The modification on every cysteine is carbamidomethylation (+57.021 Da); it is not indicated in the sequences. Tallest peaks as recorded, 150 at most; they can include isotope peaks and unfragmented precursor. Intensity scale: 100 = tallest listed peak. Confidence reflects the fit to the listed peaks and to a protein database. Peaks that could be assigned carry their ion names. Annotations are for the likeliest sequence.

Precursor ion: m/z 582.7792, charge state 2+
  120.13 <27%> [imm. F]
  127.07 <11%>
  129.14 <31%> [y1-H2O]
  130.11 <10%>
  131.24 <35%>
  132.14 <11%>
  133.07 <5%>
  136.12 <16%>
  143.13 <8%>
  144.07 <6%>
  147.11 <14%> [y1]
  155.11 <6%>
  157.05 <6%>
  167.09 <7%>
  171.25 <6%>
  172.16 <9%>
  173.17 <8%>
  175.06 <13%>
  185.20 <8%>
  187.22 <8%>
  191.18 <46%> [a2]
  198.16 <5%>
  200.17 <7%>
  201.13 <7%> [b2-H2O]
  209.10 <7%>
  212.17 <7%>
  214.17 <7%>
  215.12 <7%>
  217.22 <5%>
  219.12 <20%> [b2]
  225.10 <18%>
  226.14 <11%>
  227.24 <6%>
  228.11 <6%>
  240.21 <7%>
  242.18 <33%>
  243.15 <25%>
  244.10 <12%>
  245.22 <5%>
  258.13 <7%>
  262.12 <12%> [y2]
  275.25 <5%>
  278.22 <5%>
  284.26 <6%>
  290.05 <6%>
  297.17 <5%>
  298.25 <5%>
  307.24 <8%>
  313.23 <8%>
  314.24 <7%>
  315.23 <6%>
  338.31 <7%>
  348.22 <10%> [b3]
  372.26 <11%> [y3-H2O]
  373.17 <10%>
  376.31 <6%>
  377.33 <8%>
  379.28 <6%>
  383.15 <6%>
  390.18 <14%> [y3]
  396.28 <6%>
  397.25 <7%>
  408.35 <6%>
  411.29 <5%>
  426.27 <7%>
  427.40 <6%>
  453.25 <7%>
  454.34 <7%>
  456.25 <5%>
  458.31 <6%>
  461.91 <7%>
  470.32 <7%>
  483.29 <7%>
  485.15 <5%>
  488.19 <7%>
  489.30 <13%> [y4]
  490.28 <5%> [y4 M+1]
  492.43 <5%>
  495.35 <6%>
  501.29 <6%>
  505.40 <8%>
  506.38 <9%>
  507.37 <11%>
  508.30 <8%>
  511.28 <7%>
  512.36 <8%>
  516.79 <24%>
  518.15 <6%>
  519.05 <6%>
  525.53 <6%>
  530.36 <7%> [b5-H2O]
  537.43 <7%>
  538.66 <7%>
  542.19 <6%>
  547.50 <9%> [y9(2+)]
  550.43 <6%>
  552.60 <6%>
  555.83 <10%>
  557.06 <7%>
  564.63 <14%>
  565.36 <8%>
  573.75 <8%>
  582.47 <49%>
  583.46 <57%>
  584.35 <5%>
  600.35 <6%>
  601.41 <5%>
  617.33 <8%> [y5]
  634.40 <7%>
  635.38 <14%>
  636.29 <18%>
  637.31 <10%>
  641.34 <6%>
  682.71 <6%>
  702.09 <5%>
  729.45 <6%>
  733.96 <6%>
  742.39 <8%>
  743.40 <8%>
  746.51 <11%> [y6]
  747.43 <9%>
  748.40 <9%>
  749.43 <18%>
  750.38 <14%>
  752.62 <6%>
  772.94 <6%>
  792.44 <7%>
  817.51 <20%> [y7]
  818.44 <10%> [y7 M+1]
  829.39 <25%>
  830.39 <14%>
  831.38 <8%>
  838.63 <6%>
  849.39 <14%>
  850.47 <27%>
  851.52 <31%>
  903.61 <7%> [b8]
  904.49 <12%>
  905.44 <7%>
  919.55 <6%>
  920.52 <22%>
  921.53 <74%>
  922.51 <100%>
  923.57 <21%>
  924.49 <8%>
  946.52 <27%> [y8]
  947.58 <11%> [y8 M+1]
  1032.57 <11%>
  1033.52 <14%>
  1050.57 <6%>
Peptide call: AFEAEQVQDK [99%]
Mods: none; Molecular formula: C50H77N13O19; Precursor mass error: -1.7 ppm; Explained intensity: 18%; Bonds covered: 9 of 9; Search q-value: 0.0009; Protein match: Large ribosomal subunit protein eL14 (A0A913XVQ5); Protein's organism: Exaiptasia diaphana; Order not fixed by the main ion series: none

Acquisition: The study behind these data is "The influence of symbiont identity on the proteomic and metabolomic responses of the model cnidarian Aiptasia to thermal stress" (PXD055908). The analysed material came from Exaiptasia diaphana. Sample conditions: material: host tissue fraction (symbionts removed). Proteolysis was carried out with trypsin. Acquired on Orbitrap Fusion Lumos with HCD. MS2 resolution: low (0.5 m/z tolerance).